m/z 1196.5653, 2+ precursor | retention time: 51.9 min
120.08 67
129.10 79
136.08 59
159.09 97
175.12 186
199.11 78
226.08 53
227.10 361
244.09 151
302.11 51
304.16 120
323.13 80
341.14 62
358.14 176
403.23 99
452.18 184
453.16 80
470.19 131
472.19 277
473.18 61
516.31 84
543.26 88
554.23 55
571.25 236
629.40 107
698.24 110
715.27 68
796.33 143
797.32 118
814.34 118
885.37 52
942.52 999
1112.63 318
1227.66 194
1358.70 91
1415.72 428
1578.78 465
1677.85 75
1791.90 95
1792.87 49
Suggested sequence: ENPEMNVYGMDGIPSELLVER (very strong)
Mods: none; Elemental formula: C102H162N26O36S2; Matched intensity: 91%; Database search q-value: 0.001; From protein: C2H2-type domain-containing protein (PCOR1329_LOCUS10953, A0ABN9QDL9); Measured neutral mass: 2391.116 Da; Stretches of unproven order: E1-N2, G12-I13, P14-E16
Assigned peaks: Y immonium = 136.08; y1 = 175.12; int. PE-CO = 199.11; b2-H2O = 226.08; int. PE = 227.10; b2 = 244.09; y2 = 304.16; b3-H2O = 323.13; b3 = 341.14; int. PEM = 358.14; y3 = 403.23; b4-H2O = 452.18; b4-NH3 = 453.16; b4 = 470.19; int. NPEM = 472.19; y4 = 516.31; int. PEMNV = 571.25; y5 = 629.40; b6-NH3 = 698.24; b6 = 715.27; b7-H2O = 796.33; b7-NH3 = 797.32; b7 = 814.34; y8 = 942.52; y10 = 1112.63; y11 = 1227.66; y12 = 1358.70; y13 = 1415.72; y14 = 1578.78; y15 = 1677.85; y16 = 1791.90

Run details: Organism(s): Prorocentrum donghaiense. Recorded for this sample: material: cells (field phytoplankton); setting: coastal sea, dinoflagellate bloom area; extract: tryptic peptides, high-pH reversed-phase fraction. Enzymatic digestion was performed using trypsin. Recorded with HCD fragmentation (instrument: Q Exactive HF).